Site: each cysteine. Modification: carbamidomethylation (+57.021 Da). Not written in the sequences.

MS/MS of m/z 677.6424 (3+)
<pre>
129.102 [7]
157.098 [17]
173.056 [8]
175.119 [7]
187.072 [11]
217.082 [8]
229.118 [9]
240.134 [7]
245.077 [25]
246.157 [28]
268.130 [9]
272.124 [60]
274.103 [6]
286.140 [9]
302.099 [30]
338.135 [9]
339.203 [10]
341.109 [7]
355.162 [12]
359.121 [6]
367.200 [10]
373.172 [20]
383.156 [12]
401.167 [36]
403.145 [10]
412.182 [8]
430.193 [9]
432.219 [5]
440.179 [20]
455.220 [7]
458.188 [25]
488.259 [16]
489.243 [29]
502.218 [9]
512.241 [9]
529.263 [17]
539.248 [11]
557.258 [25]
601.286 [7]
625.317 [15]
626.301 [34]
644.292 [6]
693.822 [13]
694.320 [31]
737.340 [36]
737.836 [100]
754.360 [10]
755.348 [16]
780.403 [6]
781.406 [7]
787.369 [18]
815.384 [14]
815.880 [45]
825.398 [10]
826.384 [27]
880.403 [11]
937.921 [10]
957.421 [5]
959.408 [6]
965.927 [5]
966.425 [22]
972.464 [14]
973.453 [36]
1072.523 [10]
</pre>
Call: VGDEGVSGEEVFAEHGGQ(+0.98)AR - 99%
Modifications: deamidation on Q18
Theoretical neutral mass: 2029.8977 Da
Precursor mass error: +3.8 ppm
Matched intensity: 82%
From protein: Sarcoplasmic reticulum histidine-rich calcium-binding protein (HRC, P23327)
Organism: Homo sapiens
Order taken from the database: G8-E9, G17-Q18
Assigned peaks:
mz,ion
129.102,a2
157.098,b2
173.056,internal GD
175.119,y1
187.072,internal EG
217.082,internal DE-CO
229.118,internal EV
245.077,internal DE
246.157,y2
268.130,internal EGV-H2O
272.124,b3
274.103,internal SGE
286.140,internal EGV
302.099,internal GDE
359.121,internal GDEG
373.172,a4
383.156,b4-H2O
401.167,b4
403.145,internal SGEE
430.193,a5
432.219,y4
440.179,b5-H2O
458.188,b5
489.243,y5
529.263,a6
539.248,b6-H2O
557.258,b6
601.286,y11^2
626.301,y6
644.292,b7
694.320,y13^2
737.340,y7-H2O
737.836,y14^2
755.348,y7
787.369,y15^2
815.880,y16^2
826.384,y8
880.403,y17^2
937.921,y18^2
957.421,y19-H2O^2
959.408,b10
966.425,y19^2
973.453,y9
1072.523,y10

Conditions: Taxon: Homo sapiens. Enzyme: trypsin. MS/MS fragmentation: HCD.